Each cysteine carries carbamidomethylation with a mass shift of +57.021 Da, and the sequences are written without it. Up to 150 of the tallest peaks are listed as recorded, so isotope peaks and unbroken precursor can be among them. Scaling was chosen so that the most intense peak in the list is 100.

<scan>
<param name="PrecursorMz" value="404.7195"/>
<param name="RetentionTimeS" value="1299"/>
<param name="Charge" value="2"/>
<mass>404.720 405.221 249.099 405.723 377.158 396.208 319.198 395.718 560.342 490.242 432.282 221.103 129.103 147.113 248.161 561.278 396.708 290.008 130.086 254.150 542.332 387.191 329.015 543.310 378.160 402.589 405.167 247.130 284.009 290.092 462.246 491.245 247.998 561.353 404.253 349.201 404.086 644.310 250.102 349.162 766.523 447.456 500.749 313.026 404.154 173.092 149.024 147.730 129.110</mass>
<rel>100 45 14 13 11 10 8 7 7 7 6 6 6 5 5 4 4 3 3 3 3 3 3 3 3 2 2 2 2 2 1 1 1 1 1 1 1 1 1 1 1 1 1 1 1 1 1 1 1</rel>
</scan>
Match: [Gln->pyro-Glu]-QHQLATK
Reliability: near certain
Elemental formula: C35H57N11O11
Calculated monoisotopic mass: 807.4239 Da
Precursor mass error: +0.7 ppm
Source protein: Ubiquitin carboxyl-terminal hydrolase 11 (USP11, P51784)
Residues: 807-813
Taxon: Homo sapiens
Residues the ladder does not order: none
Matched peaks: 147.113 is y1 +K | 248.161 is y2 +T | 319.198 is y3 +A | 432.282 is y4 +L | 560.342 is y5 +Q | 349.201 is y6^2+ +H | 249.099 is b2 +[Gln->pyro-Glu]-QH | 377.158 is b3 +Q | 490.242 is b4 +L | 561.278 is b5 +A | 129.103 is y1-18 | 130.086 is y1-17 | 542.332 is y5-18 | 543.310 is y5-17 | 644.310 is b6-18 | 221.103 is a2 | 349.162 is a3 | 462.246 is a4 | 395.718 is precursor-18^2+ | 396.208 is precursor-17^2+ | 404.720 is precursor^2+ | 173.092 is internal-AT | 250.102 is b2 iso1 | 378.160 is b3 iso1 | 396.708 is precursor-17^2+ iso1 | 405.221 is precursor^2+ iso1 | 405.723 is precursor^2+ iso2 | 491.245 is b4 iso1

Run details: Species sampled: Homo sapiens. The enzyme used for digestion was trypsin. Which fragmentation method? HCD.